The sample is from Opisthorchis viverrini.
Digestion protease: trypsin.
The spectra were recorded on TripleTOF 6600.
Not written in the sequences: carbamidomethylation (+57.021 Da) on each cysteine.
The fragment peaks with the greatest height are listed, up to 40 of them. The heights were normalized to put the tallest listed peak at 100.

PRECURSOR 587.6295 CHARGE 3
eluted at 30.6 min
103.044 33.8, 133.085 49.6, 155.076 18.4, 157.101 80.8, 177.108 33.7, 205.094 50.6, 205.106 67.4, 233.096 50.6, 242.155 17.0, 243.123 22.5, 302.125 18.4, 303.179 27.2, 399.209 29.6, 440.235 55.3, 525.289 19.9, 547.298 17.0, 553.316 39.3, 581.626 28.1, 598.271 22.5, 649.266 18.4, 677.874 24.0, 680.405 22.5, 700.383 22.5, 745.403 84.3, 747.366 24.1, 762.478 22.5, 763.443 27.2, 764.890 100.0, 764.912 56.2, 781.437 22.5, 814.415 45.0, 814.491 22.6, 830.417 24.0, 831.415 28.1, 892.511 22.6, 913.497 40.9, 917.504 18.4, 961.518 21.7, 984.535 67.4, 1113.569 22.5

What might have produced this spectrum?
TMSSLQEAVNFIHAGR
ID confidence: 99%
Close rivals: none

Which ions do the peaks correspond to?
233.10: b2
303.18: y3
399.21: y7-NH3²⁺
440.24: y4
553.32: y5
581.63: p-H2O³⁺
677.87: y12²⁺
700.38: y6
764.89: y14²⁺
830.42: y15²⁺
913.50: y8
984.54: y9
1113.57: y10